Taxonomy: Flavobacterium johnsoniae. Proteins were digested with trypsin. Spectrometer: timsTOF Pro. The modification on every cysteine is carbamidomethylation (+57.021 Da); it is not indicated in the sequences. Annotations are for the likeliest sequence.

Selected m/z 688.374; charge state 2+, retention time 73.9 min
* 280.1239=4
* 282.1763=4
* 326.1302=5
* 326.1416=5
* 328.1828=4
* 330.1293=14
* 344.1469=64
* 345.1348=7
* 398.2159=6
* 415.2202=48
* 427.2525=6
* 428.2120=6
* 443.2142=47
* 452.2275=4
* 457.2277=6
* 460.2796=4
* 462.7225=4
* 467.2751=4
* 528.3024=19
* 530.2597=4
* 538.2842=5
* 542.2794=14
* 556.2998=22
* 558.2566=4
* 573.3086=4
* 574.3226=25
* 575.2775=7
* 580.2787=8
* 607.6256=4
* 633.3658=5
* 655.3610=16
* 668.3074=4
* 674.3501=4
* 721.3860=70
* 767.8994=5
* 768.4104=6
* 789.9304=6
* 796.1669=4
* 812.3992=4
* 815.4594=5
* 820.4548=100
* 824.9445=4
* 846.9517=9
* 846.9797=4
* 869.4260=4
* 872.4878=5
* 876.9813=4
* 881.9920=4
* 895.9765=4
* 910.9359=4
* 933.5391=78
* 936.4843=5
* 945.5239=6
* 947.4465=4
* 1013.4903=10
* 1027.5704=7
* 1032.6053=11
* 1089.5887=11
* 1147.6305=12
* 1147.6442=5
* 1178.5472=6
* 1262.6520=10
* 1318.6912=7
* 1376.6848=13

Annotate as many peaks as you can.
326.1302 → b3-H2O
330.1293 → int(DDV)
344.1469 → b3
415.2202 → a4
427.2525 → int(DVIV)
428.2120 → int(NALE)
443.2142 → b4
460.2796 → y4
467.2751 → y8 2+
528.3024 → a5
538.2842 → b5-H2O
556.2998 → b5
574.3226 → y5
655.3610 → b6
721.3860 → y6
820.4548 → y7
933.5391 → y8
1032.6053 → y9
1147.6305 → y10
1262.6520 → y11

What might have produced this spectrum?
IDDVIVFNALEK
Match confidence: 0.99

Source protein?
ATP-dependent Clp protease ATP-binding subunit ClpC (SAMN05444388_105331, A0A1M5PDC3), residues 737 to 748.

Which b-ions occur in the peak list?
b3, b4, b5 and b6.

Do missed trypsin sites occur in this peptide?
Missed sites: 0.

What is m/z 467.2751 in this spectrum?
The ion at m/z 467.2751 is y8 2+, corresponding to the last 8 residues (IVFNALEK), charge 2+.